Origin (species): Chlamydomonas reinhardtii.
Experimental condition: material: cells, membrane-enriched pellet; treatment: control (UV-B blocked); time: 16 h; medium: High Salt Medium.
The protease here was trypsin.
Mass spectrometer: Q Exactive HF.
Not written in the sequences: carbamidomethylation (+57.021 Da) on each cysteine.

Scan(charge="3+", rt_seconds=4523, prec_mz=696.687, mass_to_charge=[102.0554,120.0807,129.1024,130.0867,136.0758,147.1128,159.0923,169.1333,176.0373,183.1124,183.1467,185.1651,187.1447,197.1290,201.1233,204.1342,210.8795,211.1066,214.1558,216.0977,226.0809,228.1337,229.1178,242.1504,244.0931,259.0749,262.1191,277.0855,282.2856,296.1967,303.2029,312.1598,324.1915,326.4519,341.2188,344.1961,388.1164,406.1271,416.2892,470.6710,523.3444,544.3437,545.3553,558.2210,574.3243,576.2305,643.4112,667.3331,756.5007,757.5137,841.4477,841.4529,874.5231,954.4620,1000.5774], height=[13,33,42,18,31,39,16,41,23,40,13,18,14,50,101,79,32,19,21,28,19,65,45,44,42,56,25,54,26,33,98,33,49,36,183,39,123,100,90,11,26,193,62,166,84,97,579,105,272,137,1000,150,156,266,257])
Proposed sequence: [Formyl]-M[Oxidation]TELGIPVFNTPGANANAVK
Chance of being right: 40%
Other candidates: other [60%]
Fragment annotation:
y1	147.11
y7^2	344.20
y9	841.45
b1	176.04
b2	277.09
b3	406.13
b5	576.23
y1-H2O	129.10
y1-NH3	130.09
b2-H2O	259.07
b3-H2O	388.12
b5-H2O	558.22
imm. E	102.06
imm. F	120.08